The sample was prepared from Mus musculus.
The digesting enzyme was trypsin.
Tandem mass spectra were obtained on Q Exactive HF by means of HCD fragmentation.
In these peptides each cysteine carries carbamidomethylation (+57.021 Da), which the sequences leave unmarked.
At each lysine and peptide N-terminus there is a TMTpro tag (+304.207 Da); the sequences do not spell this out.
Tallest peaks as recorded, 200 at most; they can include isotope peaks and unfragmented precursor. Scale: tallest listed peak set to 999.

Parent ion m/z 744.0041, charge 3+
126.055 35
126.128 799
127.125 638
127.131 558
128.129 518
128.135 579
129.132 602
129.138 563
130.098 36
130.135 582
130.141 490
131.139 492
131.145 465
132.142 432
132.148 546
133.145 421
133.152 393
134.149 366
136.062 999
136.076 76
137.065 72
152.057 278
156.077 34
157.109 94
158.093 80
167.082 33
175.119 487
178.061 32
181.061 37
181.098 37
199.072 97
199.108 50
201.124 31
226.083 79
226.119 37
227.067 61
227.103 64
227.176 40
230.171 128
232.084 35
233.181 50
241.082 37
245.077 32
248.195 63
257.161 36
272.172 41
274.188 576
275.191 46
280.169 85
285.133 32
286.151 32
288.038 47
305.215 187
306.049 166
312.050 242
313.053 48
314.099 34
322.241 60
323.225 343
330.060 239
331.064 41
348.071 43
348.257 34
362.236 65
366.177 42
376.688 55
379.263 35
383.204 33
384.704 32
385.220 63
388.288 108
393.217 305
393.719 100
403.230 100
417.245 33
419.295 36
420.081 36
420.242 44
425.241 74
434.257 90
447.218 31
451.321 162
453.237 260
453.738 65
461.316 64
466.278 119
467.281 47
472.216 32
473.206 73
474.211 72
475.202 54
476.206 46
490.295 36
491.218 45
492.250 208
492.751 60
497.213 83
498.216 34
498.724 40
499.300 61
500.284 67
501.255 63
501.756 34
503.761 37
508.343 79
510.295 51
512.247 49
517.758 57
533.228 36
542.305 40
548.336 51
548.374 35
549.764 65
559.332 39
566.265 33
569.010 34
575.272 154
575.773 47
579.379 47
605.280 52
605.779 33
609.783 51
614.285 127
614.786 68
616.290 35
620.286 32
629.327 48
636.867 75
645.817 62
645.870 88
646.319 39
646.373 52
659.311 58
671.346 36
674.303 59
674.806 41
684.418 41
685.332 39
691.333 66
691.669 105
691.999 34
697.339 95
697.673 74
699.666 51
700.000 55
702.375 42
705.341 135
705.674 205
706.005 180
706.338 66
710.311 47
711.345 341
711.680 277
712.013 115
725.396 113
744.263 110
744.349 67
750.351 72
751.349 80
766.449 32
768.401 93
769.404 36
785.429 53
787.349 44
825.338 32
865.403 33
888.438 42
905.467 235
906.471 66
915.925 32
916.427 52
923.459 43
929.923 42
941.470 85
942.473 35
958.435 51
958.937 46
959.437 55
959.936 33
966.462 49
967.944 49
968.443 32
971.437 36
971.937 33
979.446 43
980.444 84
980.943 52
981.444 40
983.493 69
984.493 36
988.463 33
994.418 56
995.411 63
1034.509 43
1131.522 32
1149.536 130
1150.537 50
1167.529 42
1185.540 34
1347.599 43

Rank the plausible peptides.
#1 EREADEDS(+79.97)EPEREVR 99%

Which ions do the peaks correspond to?
reporter ion 126.128
reporter ion 127.125
reporter ion 127.131
reporter ion 128.129
reporter ion 128.135
reporter ion 129.132
reporter ion 129.138
reporter ion 130.135
reporter ion 130.141
reporter ion 131.139
reporter ion 131.145
reporter ion 132.142
reporter ion 132.148
reporter ion 133.145
reporter ion 133.152
reporter ion 134.149
y1-H2O 157.109
y1-NH3 158.093
y1 175.119
y2-NH3 257.161
y2 274.188
y2 isotope 275.191
y4++ 280.169
intact tag 305.215
internal-PER 383.204
y6-NH3++ 384.704
y3-H2O 385.220
y6++ 393.217
y6++ isotope 393.719
y3 403.230
b1 434.257
b5++ 453.237
b5++ isotope 453.738
internal-READ 472.216
y8-H3PO4++ 492.250
y8-H3PO4++ isotope 492.751
internal-EPER 512.247
b6++ 517.758
y4-NH3 542.305
y9-H3PO4++ 549.764
y4 559.332
b7-H2O++ 566.265
b7++ 575.272
b7++ isotope 575.773
b8-H3PO4++ 609.783
y10-H3PO4++ 614.285
y10-H3PO4++ isotope 614.786
y5-NH3 671.346
b9-H3PO4++ 674.303
b9-H3PO4++ isotope 674.806
b3-NH3 702.375
parent-H3PO4+++ 711.345
parent-H3PO4+++ isotope 711.680
parent-H3PO4+++ 2nd isotope 712.013
y6-NH3 768.401
y6-NH3 isotope 769.404
y6 785.429
b11-H3PO4++ 787.349
b12-H3PO4++ 865.403
b5-NH3 888.438
b5 905.467
b5 isotope 906.471
b13-H3PO4++ 929.923
y8-H3PO4 983.493
y8-H3PO4 isotope 984.493
b6 1034.509
b7-H2O 1131.522
b7 1149.536
b7 isotope 1150.537
b9-H3PO4 1347.599

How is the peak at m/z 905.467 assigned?
Assignment for m/z 905.467: b5, i.e. the first 5 residues (EREAD), charge 1+.